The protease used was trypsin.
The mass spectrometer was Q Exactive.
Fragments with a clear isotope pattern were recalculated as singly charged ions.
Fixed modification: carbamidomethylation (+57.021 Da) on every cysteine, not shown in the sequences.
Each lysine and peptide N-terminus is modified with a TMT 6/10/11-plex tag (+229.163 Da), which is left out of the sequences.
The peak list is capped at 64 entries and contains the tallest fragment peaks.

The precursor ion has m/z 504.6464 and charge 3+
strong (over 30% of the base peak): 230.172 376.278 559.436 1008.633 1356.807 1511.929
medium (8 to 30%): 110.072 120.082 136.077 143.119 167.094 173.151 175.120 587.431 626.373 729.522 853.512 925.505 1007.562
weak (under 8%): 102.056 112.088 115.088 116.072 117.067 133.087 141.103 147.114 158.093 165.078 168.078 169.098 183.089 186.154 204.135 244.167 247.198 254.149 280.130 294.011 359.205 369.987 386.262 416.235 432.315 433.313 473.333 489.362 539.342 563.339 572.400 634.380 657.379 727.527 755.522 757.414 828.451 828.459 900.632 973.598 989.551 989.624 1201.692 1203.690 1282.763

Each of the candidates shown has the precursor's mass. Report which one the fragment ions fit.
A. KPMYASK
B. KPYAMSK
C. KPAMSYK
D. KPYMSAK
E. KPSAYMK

The answer is KPAMSYK, option C.

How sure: 99%
Ion assignments: y1 +K = 376.278, y2 +Y = 539.342, y3 +S = 626.373, y4 +M = 757.414, y5 +A = 828.451, y6 +P = 925.505, b1 +K = 587.431, b3 +PA = 755.522, b5 +MS = 973.598, a1 = 559.436, a3 = 727.527, parent = 1511.929, imm Y = 136.077, tag ion = 230.172